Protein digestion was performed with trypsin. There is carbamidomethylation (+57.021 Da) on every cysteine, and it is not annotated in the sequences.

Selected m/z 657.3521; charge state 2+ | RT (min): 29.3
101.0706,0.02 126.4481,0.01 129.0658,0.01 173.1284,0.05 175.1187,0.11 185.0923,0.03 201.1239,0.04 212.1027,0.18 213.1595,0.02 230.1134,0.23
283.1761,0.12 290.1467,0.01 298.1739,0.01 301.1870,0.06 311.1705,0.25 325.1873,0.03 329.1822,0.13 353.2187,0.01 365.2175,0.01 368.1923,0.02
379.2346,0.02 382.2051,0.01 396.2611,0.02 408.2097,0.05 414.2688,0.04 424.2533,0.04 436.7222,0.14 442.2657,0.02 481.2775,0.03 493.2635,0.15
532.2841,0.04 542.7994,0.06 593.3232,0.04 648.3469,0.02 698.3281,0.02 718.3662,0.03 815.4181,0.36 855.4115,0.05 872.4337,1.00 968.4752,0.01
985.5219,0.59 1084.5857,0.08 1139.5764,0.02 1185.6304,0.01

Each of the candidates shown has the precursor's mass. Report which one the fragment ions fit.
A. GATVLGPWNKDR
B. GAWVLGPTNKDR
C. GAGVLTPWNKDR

A - GATVLGPWNKDR. Series b and y, matched ions: 19 for A, 7 for B and 10 for C.

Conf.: very strong, 99%
Peak assignments: 101.0706 (a2+), 129.0658 (b2+), 173.1284 (internal TV-CO), 175.1187 (y1+), 201.1239 (internal TV), 212.1027 (b3-H2O+), 213.1595 (internal VL), 230.1134 (b3+), 290.1467 (y2+), 301.1870 (a4+), 311.1705 (b4-H2O+), 329.1822 (b4+), 408.2097 (y6++), 414.2688 (a5+), 424.2533 (b5-H2O+), 436.7222 (y7++), 442.2657 (b5+), 481.2775 (b6-H2O+), 493.2635 (y8++), 532.2841 (y4+), 542.7994 (y9++), 593.3232 (y10++), 648.3469 (precursor-H2O++), 718.3662 (y5+), 815.4181 (y6+), 855.4115 (y7-NH3+), 872.4337 (y7+), 985.5219 (y8+), 1084.5857 (y9+), 1139.5764 (b11+), 1185.6304 (y10+)